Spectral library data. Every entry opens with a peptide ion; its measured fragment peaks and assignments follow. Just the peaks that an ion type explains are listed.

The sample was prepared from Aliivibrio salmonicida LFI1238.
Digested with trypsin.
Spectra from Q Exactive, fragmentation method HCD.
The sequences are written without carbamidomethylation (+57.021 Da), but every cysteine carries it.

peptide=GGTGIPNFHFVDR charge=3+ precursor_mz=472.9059
110.071	66	imm H
120.081	72	imm F
158.092	11	y1-NH3
175.119	100	y1
198.087	25	b3-H2O
255.108	51	b4-H2O
273.119	13	b4
329.182	18	internal GTGI
337.174	25	y5++
359.171	19	internal PNF
368.192	16	b5-H2O
389.213	20	y3
410.709	13	y6++
467.729	16	y7++
468.234	16	y7++ 13C
516.256	96	y8++
536.282	66	y4
673.340	33	y5
820.409	24	y6
934.452	16	y7
1031.504	12	y8
Confidence: 99%

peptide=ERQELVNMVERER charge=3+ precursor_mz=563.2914
158.092	27	y1-NH3
175.119	96	y1
230.635	40	y3++
269.124	34	b2-NH3
286.151	23	b2
467.232	23	y7++
516.766	19	y8++
520.276	100	y12+++
543.251	37	b4
557.286	79	p-H2O+++
572.279	37	y4-NH3
573.314	20	y9++
637.829	24	y10++
656.337	38	b5
671.349	33	y5-NH3
692.852	18	b11++
693.348	33	y11-NH3++
701.858	45	y11++
738.378	79	b6-NH3
755.404	21	b6
757.372	27	b12++
802.388	18	y6-NH3
869.449	30	b7
916.431	19	y7-NH3
Confidence: 99%

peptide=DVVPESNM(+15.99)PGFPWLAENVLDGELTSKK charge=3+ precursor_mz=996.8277
215.103	100	b2
216.134	8	internal SK
227.102	30	internal PE
244.093	7	internal EN
256.144	23	internal PW-CO
262.085	6	internal NM(+15.99)
275.208	6	y2
284.139	31	internal PW
314.134	16	internal PES
314.171	17	b3
315.129	8	internal AEN
362.239	13	y3
397.224	15	internal PWL
428.178	11	internal PESN
463.287	17	y4
468.260	7	internal PWLA
575.213	36	internal PESNM(+15.99)
576.372	12	y5
585.285	6	internal PGFPW
597.303	8	internal PWLAE
698.369	7	internal PGFPWL
711.343	7	internal PWLAEN
762.435	49	y7
877.462	33	y8
900.480	14	y16++
990.546	58	y9
1051.052	23	y19++
1089.617	13	y10
1203.659	23	y11
1306.156	6	y24-CH4SO++
1306.658	12	y24-CH4SO++ 13C
1332.701	21	y12
1338.155	9	y24++
1338.657	18	y24++ 13C
1386.720	7	y13-NH3
1403.738	35	y13
1516.822	12	y14
1799.954	31	y16
2101.100	9	y19
Confidence: 99%

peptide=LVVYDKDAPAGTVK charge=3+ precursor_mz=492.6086
129.102	39	y1-H2O
130.086	10	y1-NH3
136.076	32	imm Y
141.102	3	internal AP-CO
147.113	16	y1
169.097	3	internal AP
171.149	10	internal VV-CO
185.165	100	a2
199.144	5	internal VV
213.160	38	b2
226.118	13	internal PAG
235.144	26	internal VY-CO
240.134	3	internal APA
244.129	10	internal DK
246.181	6	y2
263.139	6	internal VY
279.097	3	internal YD
286.674	7	y6++
327.166	3	internal PAGT
347.229	2	y3
378.166	4	internal VYD
404.250	4	y4
407.191	3	internal YDK
408.223	3	b7-H2O++
443.754	11	y9++
475.288	5	b4
501.267	8	b9++
522.220	3	internal YDKD
572.340	23	y6
573.793	3	y11-H2O++
582.798	15	y11++
632.333	20	y12++
643.377	13	y7
681.865	4	y13++
740.394	3	y8-H2O
758.404	19	y8
886.500	6	y9
1001.529	11	b9
Confidence: 99%

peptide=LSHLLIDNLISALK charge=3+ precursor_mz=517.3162
110.072	16	imm H
129.102	28	y1-H2O
130.086	19	y1-NH3
147.113	40	y1
157.134	14	internal AL-CO
159.077	9	internal SA
183.113	12	b2-H2O
185.128	10	internal AL
199.180	11	internal LL-CO
201.123	9	b2
225.098	8	internal SH
227.175	6	internal LL
229.118	6	internal ID
230.077	13	internal DN
242.186	7	y2-H2O
251.150	11	internal HL
254.150	26	internal ISA-H2O
260.197	35	y2
272.161	24	internal ISA
320.172	15	b3-H2O
331.234	18	y3
338.182	47	b3
341.219	6	internal NLI
343.161	9	internal IDN
385.244	7	internal LISA
418.266	100	y4
423.271	11	a4
451.266	48	b4
531.350	80	y5
536.356	10	a5
546.339	6	b5-H2O
564.350	48	b5
644.435	11	y6
677.434	14	b6
758.479	6	y7
792.461	12	b7
873.503	7	y8
889.478	7	b8-NH3
906.504	25	b8
1019.589	6	b9
Confidence: 99%

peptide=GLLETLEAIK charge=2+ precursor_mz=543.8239
84.045	2	imm E-H2O
84.081	6	imm K-NH3
86.097	100	imm L/I
102.055	3	imm E
129.102	7	y1-H2O
130.086	5	y1-NH3
143.118	42	a2
147.113	11	y1
157.133	3	internal AI-CO
171.113	17	b2
185.128	2	internal AI
187.144	2	internal TL-CO
197.128	1	internal TL-H2O
199.180	3	internal LL-CO
201.087	1	internal EA
215.139	12	internal TL
227.176	1	internal LL
243.134	9	internal LE
260.197	4	y2
284.197	4	b3
314.171	3	internal LEA
326.171	2	internal LET-H2O
331.234	6	y3
344.181	3	internal LET
415.219	4	internal TLEA
449.765	2	y8-H2O++
460.276	3	y4
573.360	2	y5
674.408	11	y6
785.439	2	y7-H2O
803.450	8	y7
916.534	3	y8
Confidence: 99%